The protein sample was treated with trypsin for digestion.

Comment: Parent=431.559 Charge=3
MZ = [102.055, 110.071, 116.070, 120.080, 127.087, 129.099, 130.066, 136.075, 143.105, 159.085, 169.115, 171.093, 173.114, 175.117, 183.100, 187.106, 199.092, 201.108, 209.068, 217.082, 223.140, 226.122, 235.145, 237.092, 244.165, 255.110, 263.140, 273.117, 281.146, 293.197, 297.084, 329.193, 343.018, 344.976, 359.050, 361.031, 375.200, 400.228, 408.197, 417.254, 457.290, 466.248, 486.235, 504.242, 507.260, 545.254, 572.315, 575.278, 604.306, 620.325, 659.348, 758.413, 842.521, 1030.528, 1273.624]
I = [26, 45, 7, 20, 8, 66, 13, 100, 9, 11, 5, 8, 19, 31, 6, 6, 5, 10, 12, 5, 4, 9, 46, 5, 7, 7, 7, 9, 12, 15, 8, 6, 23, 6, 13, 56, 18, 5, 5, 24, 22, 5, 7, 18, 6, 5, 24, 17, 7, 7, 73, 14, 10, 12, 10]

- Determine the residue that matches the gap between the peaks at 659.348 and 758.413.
  The spacing comes out at 99.065. That corresponds to valine (V), residue mass 99.068.

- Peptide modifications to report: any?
  Yes, record deamidation on N8.

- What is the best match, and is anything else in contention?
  {"YVGTNVSN[+0.9840]GRPK": "99%"}

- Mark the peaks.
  [(136.075, "immonium Y"), (235.145, "a2"), (244.165, "y2"), (255.110, "int(GTN-H2O)"), (263.140, "b2"), (273.117, "int(GTN)"), (457.290, "y4"), (507.260, "y10-NH3++"), (572.315, "y5"), (659.348, "y6"), (758.413, "y7"), (1030.528, "y10")]

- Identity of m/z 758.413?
  Ion y7 is the peak at m/z 758.413: the last 7 residues (VSNGRPK), charge 1+.